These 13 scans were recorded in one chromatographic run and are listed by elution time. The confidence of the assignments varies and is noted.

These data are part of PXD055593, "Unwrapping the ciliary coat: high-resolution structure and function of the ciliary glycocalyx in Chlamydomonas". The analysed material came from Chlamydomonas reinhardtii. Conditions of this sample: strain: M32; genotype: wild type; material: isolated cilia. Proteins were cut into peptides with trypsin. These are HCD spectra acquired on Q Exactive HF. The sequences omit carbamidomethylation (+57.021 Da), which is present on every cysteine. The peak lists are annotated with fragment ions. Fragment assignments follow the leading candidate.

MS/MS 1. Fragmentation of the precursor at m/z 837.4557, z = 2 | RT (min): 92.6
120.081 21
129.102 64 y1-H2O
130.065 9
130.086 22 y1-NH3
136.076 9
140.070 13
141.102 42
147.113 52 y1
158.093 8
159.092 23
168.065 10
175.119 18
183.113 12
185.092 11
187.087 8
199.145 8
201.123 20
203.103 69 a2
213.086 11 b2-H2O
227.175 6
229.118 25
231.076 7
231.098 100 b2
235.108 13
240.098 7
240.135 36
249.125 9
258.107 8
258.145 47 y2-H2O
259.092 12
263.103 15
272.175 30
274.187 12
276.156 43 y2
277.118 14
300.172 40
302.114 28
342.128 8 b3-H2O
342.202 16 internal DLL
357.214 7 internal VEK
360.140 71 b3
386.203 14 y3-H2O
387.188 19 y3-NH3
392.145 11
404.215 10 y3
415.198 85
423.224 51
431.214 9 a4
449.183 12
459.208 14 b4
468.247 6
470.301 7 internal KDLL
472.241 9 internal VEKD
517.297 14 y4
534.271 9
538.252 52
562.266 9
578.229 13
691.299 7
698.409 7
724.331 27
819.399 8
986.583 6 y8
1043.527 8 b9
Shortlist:
1. TEEVVEKDLLIQEK picked at isotope +1	0.99

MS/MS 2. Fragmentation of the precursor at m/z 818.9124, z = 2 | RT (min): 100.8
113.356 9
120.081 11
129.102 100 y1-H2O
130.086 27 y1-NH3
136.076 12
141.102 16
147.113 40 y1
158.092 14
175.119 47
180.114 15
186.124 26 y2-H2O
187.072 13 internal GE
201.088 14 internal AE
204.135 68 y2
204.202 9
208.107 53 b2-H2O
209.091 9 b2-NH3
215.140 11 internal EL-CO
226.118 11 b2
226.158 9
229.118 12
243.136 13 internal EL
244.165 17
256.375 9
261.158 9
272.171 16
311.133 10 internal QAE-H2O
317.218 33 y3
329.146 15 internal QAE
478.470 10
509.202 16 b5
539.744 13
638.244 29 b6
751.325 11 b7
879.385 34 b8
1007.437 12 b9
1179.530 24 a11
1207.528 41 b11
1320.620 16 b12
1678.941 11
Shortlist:
1. QPGED[Dehydrated]ELQQAEILGK	0.25
2. QPGEDELQQAE[Dehydrated]ILGK	0.25
3. QPGEDE[Dehydrated]LQQAEILGK	0.20
4. QPGE[Dehydrated]DELQQAEILGK	0.15
5. something else	0.15
Same sequence; the site is what is uncertain.

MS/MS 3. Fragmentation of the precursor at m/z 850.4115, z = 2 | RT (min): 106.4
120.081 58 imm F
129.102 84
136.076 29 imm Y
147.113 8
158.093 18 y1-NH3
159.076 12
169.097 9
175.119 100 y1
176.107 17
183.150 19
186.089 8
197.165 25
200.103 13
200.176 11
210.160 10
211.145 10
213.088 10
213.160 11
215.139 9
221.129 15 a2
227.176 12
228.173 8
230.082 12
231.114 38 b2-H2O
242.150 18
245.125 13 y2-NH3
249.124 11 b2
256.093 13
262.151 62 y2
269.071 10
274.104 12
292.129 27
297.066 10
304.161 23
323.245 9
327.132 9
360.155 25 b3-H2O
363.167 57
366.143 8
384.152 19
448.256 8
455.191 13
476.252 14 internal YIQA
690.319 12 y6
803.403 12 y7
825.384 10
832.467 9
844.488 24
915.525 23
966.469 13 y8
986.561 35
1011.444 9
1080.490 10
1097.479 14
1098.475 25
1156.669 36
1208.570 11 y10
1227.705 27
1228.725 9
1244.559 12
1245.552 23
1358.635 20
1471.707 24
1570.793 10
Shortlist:
1. FTELQNYIQANDSR picked at isotope +1	0.99

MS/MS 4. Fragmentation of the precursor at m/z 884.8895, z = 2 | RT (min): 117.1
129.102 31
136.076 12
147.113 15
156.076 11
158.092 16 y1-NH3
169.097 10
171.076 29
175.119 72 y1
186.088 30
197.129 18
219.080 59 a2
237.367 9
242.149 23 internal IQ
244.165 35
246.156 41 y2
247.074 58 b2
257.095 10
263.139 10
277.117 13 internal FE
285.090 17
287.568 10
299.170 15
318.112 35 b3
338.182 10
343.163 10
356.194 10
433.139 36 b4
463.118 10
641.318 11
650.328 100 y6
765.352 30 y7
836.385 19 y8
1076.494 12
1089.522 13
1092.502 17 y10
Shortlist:
1. DMADMIQQAN[Deamidated]GAFEAR	0.99

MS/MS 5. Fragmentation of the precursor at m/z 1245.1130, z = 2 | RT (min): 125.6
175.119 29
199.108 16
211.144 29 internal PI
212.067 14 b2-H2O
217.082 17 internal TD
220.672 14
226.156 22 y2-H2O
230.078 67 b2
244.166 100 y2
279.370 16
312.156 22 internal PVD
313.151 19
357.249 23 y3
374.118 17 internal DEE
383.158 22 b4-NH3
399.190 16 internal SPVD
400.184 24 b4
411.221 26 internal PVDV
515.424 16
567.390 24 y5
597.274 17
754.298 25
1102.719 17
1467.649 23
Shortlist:
1. DNLGYTDEEMSPVDVKEPILPK	0.60
2. something else	0.40

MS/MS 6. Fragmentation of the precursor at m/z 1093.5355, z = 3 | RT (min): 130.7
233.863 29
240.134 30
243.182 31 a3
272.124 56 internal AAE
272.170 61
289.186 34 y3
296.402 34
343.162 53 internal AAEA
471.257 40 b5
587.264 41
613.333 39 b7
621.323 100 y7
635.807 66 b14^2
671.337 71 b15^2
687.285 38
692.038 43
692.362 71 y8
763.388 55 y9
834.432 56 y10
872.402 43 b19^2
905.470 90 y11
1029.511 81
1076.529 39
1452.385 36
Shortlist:
1. KAAEAAAASGTHFGAVGMDISDEALAAAAGSSTAAK picked at isotope +2	0.90

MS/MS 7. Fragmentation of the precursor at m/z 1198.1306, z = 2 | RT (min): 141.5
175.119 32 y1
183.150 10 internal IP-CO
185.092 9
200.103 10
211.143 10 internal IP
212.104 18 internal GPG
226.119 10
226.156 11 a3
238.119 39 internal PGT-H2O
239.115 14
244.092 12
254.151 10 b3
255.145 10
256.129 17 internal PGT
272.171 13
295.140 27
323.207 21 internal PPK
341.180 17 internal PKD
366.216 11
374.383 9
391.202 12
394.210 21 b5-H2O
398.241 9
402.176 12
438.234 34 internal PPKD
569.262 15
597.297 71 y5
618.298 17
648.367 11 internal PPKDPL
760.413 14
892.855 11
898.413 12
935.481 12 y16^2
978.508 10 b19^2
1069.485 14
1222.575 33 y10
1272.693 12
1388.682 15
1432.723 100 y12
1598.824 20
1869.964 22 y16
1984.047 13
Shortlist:
1. VGPGTIPPKDPLPWLNDGTTYR picked at isotope +1	0.90

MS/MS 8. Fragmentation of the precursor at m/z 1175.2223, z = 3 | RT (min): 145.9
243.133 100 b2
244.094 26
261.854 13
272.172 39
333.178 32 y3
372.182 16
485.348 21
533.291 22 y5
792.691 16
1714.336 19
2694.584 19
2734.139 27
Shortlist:
1. IELEN[Deamidated]EPAFCGLGPSHAAVGMNNQAAFYSLGEK picked at isotope +1	0.15
2. IELENEPAFCGLGPSHAAVGMNNQAAFYSLGEK picked at isotope +2	0.15
3. IELENEPAFCGLGPSHAAVGMNN[Deamidated]QAAFYSLGEK picked at isotope +1	0.15
4. IELENEPAFCGLGPSHAAVGMN[Deamidated]NQAAFYSLGEK picked at isotope +1	0.15
5. something else	0.40
Either deamidation, or the instrument picked a heavier isotope.

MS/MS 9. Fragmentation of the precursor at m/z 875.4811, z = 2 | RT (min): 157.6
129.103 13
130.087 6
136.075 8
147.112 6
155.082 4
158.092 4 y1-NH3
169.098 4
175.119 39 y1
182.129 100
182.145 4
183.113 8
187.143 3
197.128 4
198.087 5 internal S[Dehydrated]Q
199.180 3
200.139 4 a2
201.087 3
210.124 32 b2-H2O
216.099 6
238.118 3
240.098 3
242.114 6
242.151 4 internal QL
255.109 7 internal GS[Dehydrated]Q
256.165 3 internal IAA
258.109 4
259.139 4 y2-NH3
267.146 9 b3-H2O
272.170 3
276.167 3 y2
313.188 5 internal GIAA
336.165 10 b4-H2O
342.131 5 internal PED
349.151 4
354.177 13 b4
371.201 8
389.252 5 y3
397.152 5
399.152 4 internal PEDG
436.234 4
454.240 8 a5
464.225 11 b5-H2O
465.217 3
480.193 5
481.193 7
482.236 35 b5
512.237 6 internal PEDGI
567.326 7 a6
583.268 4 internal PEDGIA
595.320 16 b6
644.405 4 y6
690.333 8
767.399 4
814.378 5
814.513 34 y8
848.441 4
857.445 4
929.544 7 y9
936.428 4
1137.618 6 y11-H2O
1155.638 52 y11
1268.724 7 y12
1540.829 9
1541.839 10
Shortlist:
1. QVGS[Dehydrated]QLPEDGIAALLTR	0.30
2. something else	0.70

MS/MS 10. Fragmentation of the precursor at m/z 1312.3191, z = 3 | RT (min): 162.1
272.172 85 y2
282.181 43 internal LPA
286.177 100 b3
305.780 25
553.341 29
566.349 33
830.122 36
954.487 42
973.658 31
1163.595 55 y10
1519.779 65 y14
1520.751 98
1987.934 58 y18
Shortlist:
1. SVVLPAVPVSM[Oxidation]NYTNEDIPFSHPSATPLTSCYGLPR picked at isotope +2	0.45
2. SVVLPAVPVSM[Oxidation]NYTN[Deamidated]EDIPFSHPSATPLTSCYGLPR picked at isotope +1	0.05
3. SVVLPAVPVSM[Oxidation]N[Deamidated]YTNEDIPFSHPSATPLTSCYGLPR picked at isotope +1	0.05
4. something else	0.45
Either deamidation, or the instrument picked a heavier isotope.

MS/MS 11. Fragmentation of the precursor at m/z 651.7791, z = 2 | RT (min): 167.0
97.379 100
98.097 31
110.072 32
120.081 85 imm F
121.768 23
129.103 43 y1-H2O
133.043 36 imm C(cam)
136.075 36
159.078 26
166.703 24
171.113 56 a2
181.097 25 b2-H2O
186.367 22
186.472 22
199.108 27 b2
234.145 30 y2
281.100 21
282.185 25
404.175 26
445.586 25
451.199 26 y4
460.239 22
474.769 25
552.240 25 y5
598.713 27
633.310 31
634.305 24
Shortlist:
1. PTCTGSFTGCSK	0.85
2. something else	0.15

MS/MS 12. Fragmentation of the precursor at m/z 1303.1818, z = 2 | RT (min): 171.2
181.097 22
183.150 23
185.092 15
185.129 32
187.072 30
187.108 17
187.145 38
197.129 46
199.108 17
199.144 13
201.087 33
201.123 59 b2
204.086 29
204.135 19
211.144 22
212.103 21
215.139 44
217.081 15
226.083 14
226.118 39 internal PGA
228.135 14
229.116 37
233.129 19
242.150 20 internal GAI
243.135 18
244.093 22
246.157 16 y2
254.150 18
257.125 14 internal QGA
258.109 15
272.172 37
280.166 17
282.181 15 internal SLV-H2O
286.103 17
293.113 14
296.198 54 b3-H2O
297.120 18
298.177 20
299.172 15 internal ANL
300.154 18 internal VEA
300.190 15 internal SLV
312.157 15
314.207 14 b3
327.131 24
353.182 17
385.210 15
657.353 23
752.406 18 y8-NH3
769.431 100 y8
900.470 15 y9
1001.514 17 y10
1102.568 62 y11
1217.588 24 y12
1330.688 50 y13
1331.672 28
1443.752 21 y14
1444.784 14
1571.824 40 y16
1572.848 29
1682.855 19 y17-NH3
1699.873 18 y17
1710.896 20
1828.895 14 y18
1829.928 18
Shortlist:
1. LSLVEAYEQGAILDTTMPGAANLAR picked at isotope +1	0.99

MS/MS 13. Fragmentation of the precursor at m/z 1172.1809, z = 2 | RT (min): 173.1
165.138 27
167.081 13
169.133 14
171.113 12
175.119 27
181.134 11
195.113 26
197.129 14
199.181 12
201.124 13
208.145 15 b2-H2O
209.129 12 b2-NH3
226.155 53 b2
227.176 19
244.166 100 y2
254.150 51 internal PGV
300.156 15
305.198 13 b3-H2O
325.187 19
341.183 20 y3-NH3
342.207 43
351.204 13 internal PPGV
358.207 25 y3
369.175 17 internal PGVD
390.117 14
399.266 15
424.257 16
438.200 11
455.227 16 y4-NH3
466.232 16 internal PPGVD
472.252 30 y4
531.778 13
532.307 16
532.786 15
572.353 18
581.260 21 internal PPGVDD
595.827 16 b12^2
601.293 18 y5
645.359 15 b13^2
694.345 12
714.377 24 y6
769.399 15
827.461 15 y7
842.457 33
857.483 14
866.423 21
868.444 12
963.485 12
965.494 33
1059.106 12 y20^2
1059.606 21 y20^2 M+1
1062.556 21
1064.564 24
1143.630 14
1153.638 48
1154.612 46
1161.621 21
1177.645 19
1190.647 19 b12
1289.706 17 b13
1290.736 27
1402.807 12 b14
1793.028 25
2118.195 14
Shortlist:
1. KPPPGVDDITAVVIILLENNPK picked at isotope +1	0.85
2. something else	0.15